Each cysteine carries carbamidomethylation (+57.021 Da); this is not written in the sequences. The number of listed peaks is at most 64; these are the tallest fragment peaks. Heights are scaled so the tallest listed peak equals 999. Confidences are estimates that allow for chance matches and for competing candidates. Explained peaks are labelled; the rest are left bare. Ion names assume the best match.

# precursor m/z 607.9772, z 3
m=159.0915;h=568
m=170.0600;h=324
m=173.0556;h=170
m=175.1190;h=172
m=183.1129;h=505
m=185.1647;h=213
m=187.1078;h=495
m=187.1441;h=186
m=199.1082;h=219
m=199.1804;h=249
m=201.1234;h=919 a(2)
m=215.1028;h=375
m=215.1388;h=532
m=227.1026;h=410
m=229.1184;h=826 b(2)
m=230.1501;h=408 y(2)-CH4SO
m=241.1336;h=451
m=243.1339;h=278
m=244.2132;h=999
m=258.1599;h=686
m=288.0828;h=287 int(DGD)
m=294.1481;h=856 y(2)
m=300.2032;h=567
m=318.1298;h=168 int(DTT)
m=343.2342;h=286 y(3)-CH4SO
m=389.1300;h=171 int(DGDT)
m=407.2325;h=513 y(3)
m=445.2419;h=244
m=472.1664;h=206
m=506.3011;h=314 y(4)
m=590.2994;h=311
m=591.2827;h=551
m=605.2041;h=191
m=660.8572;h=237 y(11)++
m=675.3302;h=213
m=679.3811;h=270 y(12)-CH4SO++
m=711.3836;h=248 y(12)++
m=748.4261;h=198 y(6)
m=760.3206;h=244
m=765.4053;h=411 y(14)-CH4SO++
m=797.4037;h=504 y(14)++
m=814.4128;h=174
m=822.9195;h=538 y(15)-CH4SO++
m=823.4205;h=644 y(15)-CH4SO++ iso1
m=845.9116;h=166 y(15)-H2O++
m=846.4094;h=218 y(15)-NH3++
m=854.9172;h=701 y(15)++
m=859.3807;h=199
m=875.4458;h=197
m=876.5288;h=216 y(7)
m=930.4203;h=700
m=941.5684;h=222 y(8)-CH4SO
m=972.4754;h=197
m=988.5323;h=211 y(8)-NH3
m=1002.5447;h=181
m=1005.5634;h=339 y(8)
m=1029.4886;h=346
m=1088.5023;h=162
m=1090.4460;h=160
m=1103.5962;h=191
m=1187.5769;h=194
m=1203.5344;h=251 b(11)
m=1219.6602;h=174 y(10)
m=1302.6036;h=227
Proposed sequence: IDGDTTDVEKEIVLM[Oxidation]K [almost certain, 99%]
Modified residues: oxidation on M15; Monoisotopic mass: 1820.9077 Da; Bond coverage: 12 of 15; From protein: non-specific serine/threonine protein kinase (EHI_156670, C4MB14); Location: 58-73; Protein's organism: Entamoeba histolytica

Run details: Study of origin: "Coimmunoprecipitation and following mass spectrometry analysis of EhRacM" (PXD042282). Organism(s): Entamoeba histolytica HM-1:IMSS. The sample: strain: HM-1:IMSS; material: trophozoites; genotype: empty vector (pEhEx-HA mock); treatment: DSP crosslinking; medium: BIS medium; extract: anti-HA co-immunoprecipitation eluate. Peptides were produced with trypsin as the protease. Acquisition instrument: Orbitrap Fusion Lumos.